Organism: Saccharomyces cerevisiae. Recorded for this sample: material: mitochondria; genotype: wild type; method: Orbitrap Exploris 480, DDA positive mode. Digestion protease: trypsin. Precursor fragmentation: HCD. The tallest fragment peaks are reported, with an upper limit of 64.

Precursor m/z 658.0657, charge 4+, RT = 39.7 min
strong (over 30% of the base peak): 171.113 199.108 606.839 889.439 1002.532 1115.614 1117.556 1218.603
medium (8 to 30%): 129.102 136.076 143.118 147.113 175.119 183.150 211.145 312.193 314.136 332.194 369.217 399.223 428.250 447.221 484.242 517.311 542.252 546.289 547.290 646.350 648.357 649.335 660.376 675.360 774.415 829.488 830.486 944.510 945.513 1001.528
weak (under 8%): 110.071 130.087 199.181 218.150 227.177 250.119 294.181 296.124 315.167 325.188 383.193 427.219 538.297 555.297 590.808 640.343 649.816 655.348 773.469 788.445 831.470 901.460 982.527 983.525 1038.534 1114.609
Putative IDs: {"NYTEHSLGSGSSTQAASYIHLSYR": "probable"}
PTMs: none
Error: +5.0 ppm
Explained intensity: 11%
Cleavages seen: 7 of 23
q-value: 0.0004
Protein: 2-isopropylmalate synthase (LEU4, P06208)
Precursor neutral mass: 2628.234 Da
Cleavage: one end was not made by the enzyme
Identified fragments:
* 110.071 = Imm-H
* 136.076 = Imm-Y
* 175.119 = y1
* 250.119 = a2
* 314.136 = b5-18^2
* 538.297 = y4
* 546.289 = y9-18^2
* 555.297 = y9^2
* 590.808 = y10^2
* 675.360 = y5
* 788.445 = y6
* 1038.534 = y8